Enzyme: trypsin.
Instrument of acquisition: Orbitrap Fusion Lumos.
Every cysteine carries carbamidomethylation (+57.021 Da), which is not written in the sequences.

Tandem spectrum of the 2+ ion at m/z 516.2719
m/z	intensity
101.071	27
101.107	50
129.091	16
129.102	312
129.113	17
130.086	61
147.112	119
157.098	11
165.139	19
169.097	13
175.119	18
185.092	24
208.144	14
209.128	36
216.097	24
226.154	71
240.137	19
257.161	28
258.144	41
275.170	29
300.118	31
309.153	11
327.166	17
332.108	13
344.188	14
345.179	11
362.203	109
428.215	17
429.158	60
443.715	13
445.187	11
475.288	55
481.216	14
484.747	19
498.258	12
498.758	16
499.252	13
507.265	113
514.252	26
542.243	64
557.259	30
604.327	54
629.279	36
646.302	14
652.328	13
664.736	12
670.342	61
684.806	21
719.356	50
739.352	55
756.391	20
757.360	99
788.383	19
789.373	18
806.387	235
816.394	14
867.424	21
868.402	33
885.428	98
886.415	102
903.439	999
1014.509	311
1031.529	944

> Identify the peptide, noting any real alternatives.
KPSDELSQK (prob. 0.99)

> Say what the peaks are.
  903.439 y8
  1031.529 parent
  129.102 y1-H2O
  806.387 y7
  147.112 y1
  507.265 parent-H2O 2+
  362.203 y3
  886.415 y8-NH3
  885.428 b8
  226.154 b2
  542.243 PSDEL internal
  670.342 b6
  130.086 y1-NH3
  429.158 PSDE internal
  739.352 b7-H2O
  475.288 y4
  604.327 y5
  101.107 a1
  719.356 y6
  258.144 y2-NH3
  209.128 b2-NH3
  629.279 PSDELS internal
  868.402 b8-NH3
  300.118 PSD internal
  557.259 b5
  275.170 y2
  257.161 y2-H2O
  101.071 immonium Q
  216.097 SQ internal
  185.092 PS internal
  867.424 b8-H2O
  788.383 y7-H2O
  428.215 b4
  208.144 b2-H2O
  344.188 y3-H2O
  332.108 SDE internal
  652.328 b6-H2O
  443.715 y8-NH3 2+
  345.179 y3-NH3
  157.098 PS-CO internal

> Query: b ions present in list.
b2, b4, b5, b6 and b8.

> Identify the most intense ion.
Ion: y8. m/z: 903.439. Corresponds to the last 8 residues (PSDELSQK), charge 1+.

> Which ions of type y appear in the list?
y1, y2, y3, y4, y5, y6, y7 and y8.